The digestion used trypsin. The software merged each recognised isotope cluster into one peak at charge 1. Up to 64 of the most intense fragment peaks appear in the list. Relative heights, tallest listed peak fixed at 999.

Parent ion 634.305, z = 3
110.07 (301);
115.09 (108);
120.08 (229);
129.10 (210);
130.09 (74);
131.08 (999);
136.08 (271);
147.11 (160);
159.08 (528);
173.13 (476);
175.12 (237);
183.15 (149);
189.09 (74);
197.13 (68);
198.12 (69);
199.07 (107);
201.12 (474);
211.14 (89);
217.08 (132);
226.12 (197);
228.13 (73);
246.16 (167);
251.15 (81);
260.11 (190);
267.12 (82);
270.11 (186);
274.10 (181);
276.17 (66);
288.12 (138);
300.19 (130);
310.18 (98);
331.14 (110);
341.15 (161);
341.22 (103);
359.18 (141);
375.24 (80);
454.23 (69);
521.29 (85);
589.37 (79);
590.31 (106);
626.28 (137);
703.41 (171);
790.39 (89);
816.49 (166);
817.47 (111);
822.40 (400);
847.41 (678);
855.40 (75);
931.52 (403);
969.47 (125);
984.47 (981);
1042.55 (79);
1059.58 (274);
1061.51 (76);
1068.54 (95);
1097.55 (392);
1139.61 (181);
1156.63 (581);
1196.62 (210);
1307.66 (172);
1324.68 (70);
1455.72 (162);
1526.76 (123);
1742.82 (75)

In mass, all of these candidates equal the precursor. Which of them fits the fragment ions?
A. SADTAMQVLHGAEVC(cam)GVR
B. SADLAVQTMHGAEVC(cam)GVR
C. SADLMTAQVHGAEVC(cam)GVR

A
A count of matched b and y ions gives 13 for A, 8 for B and 8 for C.

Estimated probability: 0.99
Marked peaks: y1 at 175.12, y5 at 590.31, y7 at 790.39, y8 at 847.41, y9 at 984.47, y10 at 1097.55, y11 at 1196.62, y12 at 1324.68, y13 at 1455.72, y14 at 1526.76, y16 at 1742.82, b2 at 159.08, b3 at 274.10, y12-NH3 at 1307.66, a2 at 131.08, int. DT-CO at 189.09, int. DT-H2O at 199.07, int. DT at 217.08, int. QV at 228.13, int. LH at 251.15, int. MQ at 260.11, int. ADT-H2O at 270.11, int. ADT at 288.12, int. AMQ at 331.14, int. QVL at 341.22, int. MQV at 359.18, immonium H at 110.07